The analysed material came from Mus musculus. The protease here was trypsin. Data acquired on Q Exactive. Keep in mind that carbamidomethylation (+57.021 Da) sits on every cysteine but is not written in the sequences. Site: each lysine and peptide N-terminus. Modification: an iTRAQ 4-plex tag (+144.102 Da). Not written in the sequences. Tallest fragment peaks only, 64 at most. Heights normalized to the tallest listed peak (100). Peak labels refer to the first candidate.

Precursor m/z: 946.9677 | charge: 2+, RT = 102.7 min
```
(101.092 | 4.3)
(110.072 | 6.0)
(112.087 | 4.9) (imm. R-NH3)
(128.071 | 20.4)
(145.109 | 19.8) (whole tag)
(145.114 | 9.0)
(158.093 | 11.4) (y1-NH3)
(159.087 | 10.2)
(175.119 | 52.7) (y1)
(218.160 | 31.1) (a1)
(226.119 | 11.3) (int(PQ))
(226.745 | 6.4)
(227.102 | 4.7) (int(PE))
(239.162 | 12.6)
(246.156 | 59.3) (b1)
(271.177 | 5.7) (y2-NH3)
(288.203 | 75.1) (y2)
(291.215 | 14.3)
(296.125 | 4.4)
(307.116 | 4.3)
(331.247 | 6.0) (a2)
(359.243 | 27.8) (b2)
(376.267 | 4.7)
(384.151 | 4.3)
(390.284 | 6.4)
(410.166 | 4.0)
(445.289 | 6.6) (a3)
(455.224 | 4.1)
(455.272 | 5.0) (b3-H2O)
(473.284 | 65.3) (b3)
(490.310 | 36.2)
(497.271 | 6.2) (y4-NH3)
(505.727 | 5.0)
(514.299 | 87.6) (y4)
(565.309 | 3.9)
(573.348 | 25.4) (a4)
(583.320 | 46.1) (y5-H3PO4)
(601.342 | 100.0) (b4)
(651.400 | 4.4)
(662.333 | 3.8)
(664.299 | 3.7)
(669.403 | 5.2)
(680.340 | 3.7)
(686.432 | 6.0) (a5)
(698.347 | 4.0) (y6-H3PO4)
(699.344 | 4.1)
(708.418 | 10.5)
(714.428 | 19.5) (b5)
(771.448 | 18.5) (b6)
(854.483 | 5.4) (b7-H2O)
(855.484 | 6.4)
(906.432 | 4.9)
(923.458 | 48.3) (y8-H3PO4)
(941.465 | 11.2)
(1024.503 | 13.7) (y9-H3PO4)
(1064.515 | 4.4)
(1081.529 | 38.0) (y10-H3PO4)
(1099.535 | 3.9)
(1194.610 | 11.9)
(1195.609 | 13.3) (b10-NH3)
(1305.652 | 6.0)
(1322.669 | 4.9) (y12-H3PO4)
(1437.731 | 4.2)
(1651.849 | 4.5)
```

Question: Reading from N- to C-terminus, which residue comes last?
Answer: Arginine, symbol R.

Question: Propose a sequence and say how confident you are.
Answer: TLNQLGTPQDS[Phospho]PELR (confidence 0.99)